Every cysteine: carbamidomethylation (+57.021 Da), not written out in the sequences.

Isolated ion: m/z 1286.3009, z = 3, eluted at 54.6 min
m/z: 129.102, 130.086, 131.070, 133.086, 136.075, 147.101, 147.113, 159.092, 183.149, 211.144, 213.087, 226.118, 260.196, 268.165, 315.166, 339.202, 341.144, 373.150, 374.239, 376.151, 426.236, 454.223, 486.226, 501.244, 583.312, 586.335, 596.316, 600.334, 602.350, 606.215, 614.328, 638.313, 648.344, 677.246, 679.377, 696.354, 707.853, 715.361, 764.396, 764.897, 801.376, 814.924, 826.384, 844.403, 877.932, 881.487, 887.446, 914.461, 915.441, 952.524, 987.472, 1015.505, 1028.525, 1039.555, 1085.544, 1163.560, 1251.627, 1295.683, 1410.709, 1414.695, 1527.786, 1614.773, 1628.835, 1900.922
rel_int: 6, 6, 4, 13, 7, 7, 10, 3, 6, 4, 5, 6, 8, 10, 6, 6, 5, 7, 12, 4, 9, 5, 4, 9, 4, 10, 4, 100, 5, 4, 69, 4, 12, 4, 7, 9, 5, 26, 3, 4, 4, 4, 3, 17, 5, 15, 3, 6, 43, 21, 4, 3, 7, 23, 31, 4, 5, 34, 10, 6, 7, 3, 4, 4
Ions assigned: 147.113 -> y1 | 260.196 -> y2 | 374.239 -> y3 | 600.334 -> y5 | 715.361 -> y6 | 844.403 -> y7 | 915.441 -> y8 | 1028.525 -> y9 | 1085.544 -> y10 | 1295.683 -> y12 | 648.344 -> y12^2+ | 1410.709 -> y13 | 315.166 -> b3 | 501.244 -> b4 | 614.328 -> b5 | 881.487 -> b8 | 952.524 -> b9 | 1039.555 -> b10 | 1251.627 -> b12 | 1414.695 -> b13 | 707.853 -> b13^2+ | 1527.786 -> b14 | 764.396 -> b14^2+ | 1628.835 -> b15 | 814.924 -> b15^2+ | 129.102 -> y1-H2O | 130.086 -> y1-NH3 | 583.312 -> y5-NH3 | 596.316 -> b5-H2O | 877.932 -> b17-H2O^2+ | 586.335 -> a5 | 183.149 -> internal-LP-CO | 211.144 -> internal-LP | 213.087 -> internal-PD | 268.165 -> internal-LPG | 339.202 -> internal-PGLA | 341.144 -> internal-PEN | 373.150 -> internal-GEW | 376.151 -> internal-PDY | 426.236 -> internal-PGLAS | 136.075 -> immonium Y | 159.092 -> immonium W | 764.897 -> b14^2+ iso1
Best hit: KGEWLPGLASPDYLTGSLAGDNGFDPLGLAEDPENLK (almost certain)
Mass error: -0.9 ppm
Species: Arabidopsis thaliana
Precursor neutral mass: 3855.881 Da
Residues whose order the peaks leave open: K1-E3, P6-L8, P11-D12, G16-F24, P26-L27, P33-E34

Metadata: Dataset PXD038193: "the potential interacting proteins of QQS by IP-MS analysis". The biological material was derived from Arabidopsis thaliana. Sample details: material: anthers; time: flower stage 12-15; genotype: QQS overexpression (35S:QQS-Flag); extract: anti-FLAG immunoprecipitation. The digest was prepared with trypsin. MS/MS on LTQ, fragmentation by HCD.